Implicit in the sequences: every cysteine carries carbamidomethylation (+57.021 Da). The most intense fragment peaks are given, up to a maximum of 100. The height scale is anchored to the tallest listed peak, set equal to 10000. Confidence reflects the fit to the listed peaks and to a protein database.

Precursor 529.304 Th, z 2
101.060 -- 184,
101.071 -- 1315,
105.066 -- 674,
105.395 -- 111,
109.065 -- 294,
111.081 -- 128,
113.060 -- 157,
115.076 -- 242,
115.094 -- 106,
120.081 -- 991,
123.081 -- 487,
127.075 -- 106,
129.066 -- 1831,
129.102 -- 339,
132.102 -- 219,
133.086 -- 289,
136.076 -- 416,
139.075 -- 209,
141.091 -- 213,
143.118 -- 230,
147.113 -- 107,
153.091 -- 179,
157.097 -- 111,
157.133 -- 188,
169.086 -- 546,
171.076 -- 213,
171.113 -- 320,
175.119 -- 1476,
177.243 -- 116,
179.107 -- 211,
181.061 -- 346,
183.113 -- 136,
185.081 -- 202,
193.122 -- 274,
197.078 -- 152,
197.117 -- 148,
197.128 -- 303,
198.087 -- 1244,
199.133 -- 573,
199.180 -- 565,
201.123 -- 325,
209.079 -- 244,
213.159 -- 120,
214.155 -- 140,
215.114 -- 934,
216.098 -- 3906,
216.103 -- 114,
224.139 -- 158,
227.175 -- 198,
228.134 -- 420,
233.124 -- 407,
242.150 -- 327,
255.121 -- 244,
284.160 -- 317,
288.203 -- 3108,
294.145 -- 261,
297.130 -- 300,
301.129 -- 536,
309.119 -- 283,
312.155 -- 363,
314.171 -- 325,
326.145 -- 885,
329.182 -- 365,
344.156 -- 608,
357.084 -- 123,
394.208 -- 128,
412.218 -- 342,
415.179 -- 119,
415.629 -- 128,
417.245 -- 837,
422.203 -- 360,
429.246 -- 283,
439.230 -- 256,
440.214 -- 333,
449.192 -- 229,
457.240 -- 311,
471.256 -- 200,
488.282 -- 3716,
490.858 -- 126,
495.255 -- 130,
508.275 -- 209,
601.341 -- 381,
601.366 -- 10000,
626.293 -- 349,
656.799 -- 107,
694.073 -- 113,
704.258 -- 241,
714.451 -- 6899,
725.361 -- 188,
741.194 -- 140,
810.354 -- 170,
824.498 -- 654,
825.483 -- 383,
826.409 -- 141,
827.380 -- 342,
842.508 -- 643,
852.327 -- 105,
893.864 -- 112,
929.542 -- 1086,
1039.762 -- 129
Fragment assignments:
101.071 → a2
129.066 → b2
175.119 → y1
198.087 → b3-H2O
199.180 → II-CO internal
214.155 → QI-CO internal
216.098 → b3
227.175 → II internal
242.150 → QI internal
288.203 → y2
314.171 → IAE internal
326.145 → b4-H2O
329.182 → SQI internal
344.156 → b4
417.245 → y3
429.246 → a5
439.230 → b5-H2O
440.214 → b5-NH3
457.240 → b5
471.256 → y4-NH3
488.282 → y4
601.366 → y5
714.451 → y6
824.498 → y7-H2O
825.483 → y7-NH3
842.508 → y7
929.542 → y8
Candidates, best first:
#1 GASQIIAEIR - almost certain, 99%
Elemental formula: C45H80N14O15
Cleavages seen: 8 of 9
Observed mass: 1056.593 Da
Order not shown by the fragments: G1-A2

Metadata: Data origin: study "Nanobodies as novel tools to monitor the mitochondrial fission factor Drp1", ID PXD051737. The sample was obtained from Homo sapiens. Sample conditions: strain: U2OS; material: cell lysate pull-down (bound fraction); extract: nanotrap immunoprecipitation. Digestion protease: trypsin. Mass spectrometer: Q Exactive HF. Peaks come from MaxQuant's processed lists, in which most multiply charged fragments are given as 1+.